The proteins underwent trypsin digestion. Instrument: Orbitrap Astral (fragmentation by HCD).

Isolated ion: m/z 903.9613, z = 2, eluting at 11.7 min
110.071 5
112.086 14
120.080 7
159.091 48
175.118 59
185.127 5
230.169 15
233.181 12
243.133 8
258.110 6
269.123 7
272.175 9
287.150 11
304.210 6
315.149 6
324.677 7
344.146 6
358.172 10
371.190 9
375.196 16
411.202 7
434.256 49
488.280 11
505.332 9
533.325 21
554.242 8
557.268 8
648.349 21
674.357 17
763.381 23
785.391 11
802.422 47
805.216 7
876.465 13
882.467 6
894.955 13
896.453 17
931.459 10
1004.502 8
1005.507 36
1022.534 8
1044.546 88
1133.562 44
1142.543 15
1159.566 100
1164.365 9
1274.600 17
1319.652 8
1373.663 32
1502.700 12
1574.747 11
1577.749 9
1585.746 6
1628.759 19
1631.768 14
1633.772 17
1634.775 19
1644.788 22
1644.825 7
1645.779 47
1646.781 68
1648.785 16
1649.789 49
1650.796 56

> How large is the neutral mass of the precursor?
Computed: 1805.908 Da. Method: (m/z − 1.00728) × 2.

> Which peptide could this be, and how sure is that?
* [TMTpro]-EVDDLEQWIAER	confident

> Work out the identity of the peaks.
m/z 1159.566: y9
m/z 1044.546: y8
m/z 175.118: y1
m/z 434.256: b1
m/z 159.091: imm(W)
m/z 802.422: y6
m/z 1133.562: b7
m/z 1005.507: b6
m/z 1373.663: y11
m/z 763.381: b4
m/z 648.349: b3
m/z 533.325: b2
m/z 1274.600: y10
m/z 674.357: y5
m/z 375.196: y3
m/z 1142.543: y9-NH3
m/z 112.086: imm(R-NH3)
m/z 876.465: b5
m/z 894.955: p-H2O^2+
m/z 785.391: y6-NH3
m/z 488.280: y4
m/z 358.172: y3-NH3
m/z 931.459: y7
m/z 505.332: a2
m/z 371.190: internal-LEQ
m/z 1319.652: b8
m/z 557.268: internal-LEQW
m/z 243.133: internal-LE
m/z 258.110: internal-EQ
m/z 344.146: internal-DDL
m/z 185.127: internal-IA